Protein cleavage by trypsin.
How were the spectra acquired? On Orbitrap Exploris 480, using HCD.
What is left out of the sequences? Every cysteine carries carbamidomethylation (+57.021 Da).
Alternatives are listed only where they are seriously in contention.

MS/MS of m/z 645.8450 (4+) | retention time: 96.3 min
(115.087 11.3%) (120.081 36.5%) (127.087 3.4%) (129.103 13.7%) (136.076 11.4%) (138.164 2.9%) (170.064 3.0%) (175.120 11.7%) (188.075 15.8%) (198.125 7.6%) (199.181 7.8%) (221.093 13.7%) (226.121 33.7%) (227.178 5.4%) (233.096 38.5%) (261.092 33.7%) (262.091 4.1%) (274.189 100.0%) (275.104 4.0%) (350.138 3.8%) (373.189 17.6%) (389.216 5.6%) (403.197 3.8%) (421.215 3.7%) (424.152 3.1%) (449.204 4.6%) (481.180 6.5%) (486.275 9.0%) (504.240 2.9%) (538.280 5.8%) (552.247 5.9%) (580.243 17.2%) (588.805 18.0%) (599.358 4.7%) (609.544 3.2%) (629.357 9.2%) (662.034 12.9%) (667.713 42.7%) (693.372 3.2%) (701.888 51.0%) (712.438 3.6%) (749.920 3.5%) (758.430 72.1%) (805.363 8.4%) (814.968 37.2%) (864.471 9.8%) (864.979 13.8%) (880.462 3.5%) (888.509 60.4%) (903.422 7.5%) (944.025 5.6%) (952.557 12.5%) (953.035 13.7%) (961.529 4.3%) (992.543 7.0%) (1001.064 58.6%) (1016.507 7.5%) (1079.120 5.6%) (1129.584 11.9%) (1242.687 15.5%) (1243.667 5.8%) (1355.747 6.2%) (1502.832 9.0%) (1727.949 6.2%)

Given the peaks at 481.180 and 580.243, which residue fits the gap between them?
The spacing of 99.063 matches valine (V), whose residue mass is 99.068.

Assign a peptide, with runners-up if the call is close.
{"MEYGVPQFIILLTAEKSRDDVR": "99%"}

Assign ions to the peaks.
175.120 is y1+ | 274.189 is y2+ | 389.216 is y3+ | 504.240 is y4+ | 538.280 is y9++ | 588.805 is y10++ | 701.888 is y12++ | 758.430 is y13++ | 814.968 is y14++ | 888.509 is y15++ | 1001.064 is y17++ | 667.713 is y17+++ | 1079.120 is y19++ | 261.092 is b2+ | 424.152 is b3+ | 481.180 is b4+ | 580.243 is b5+ | 805.363 is b7+ | 693.372 is y12-NH3++ | 749.920 is y13-NH3++ | 944.025 is y16-NH3++ | 992.543 is y17-NH3++ | 233.096 is a2+ | 198.125 is internal PQ-CO | 199.181 is internal II-CO | 221.093 is internal YG | 226.121 is internal PQ | 227.178 is internal II | 350.138 is internal EYG | 373.189 is internal PQF | 449.204 is internal EYGV | 486.275 is internal PQFI | 599.358 is internal PQFII | 712.438 is internal PQFIIL | 120.081 is F immonium | 136.076 is Y immonium